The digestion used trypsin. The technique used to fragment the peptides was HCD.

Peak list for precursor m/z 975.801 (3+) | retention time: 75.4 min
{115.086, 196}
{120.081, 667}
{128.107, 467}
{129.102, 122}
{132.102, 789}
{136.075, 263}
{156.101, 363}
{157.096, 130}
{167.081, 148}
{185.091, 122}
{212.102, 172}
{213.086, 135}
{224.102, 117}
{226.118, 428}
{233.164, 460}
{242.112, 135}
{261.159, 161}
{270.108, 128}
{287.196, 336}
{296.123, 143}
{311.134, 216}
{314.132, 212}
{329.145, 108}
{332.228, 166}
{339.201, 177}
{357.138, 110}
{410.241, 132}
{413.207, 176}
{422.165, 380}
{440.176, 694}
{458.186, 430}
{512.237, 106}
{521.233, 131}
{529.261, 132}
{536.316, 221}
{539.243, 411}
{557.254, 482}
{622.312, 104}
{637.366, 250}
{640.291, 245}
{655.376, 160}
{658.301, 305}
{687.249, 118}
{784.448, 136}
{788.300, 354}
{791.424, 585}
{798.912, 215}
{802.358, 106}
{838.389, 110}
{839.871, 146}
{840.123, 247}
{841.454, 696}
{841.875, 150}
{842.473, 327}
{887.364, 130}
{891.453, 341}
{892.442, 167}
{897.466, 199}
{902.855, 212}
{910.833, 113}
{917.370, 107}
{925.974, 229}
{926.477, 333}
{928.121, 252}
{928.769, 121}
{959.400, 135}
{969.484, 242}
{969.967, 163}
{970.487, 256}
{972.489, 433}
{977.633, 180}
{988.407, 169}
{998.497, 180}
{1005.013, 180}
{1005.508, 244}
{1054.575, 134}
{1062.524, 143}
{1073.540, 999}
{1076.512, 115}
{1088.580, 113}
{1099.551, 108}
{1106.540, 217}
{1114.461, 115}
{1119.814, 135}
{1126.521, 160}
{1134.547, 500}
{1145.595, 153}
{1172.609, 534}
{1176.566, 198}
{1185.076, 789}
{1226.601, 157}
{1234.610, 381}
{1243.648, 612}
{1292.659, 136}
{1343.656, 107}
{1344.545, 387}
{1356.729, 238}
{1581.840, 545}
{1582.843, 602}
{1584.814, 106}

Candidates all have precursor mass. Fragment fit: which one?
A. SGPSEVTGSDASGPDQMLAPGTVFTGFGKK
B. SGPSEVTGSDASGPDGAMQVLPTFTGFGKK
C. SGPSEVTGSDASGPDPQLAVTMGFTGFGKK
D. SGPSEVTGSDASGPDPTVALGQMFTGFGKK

SGPSEVTGSDASGPDPQLAVTMGFTGFGKK (C). Matched b and y ions: 23 for A, 23 for B, 28 for C and 23 for D.

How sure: firm, 98%
Ions assigned: {"332.228": "y3", "536.316": "y5", "637.366": "y6", "841.454": "y8", "972.489": "y9", "1073.540": "y10", "1172.609": "y11", "1243.648": "y12", "1356.729": "y13", "1581.840": "y15", "791.424": "y15²⁺", "897.466": "y17²⁺", "925.974": "y18²⁺", "969.484": "y19²⁺", "1005.013": "y20²⁺", "1062.524": "y21²⁺", "1134.547": "y23²⁺", "1185.076": "y24²⁺", "1234.610": "y25²⁺", "242.112": "b3", "329.145": "b4", "458.186": "b5", "557.254": "b6", "658.301": "b7", "802.358": "b9", "917.370": "b10", "988.407": "b11", "1344.545": "b15", "129.102": "y1-H2O", "1176.566": "y24-NH3²⁺", "224.102": "b3-H2O", "311.134": "b4-H2O", "440.176": "b5-H2O", "539.243": "b6-H2O", "640.291": "b7-H2O", "1114.461": "b13-H2O", "529.261": "a6", "157.096": "internal PS-CO", "167.081": "internal PS-H2O", "185.091": "internal PS", "213.086": "internal PD", "226.118": "internal PQ", "270.108": "internal GPD", "296.123": "internal PSE-H2O", "314.132": "internal PSE", "339.201": "internal PQL", "357.138": "internal SGPD", "410.241": "internal PQLA", "120.081": "immonium F", "926.477": "y18²⁺ iso1", "1005.508": "y20²⁺ iso1", "1582.843": "y15 iso1"}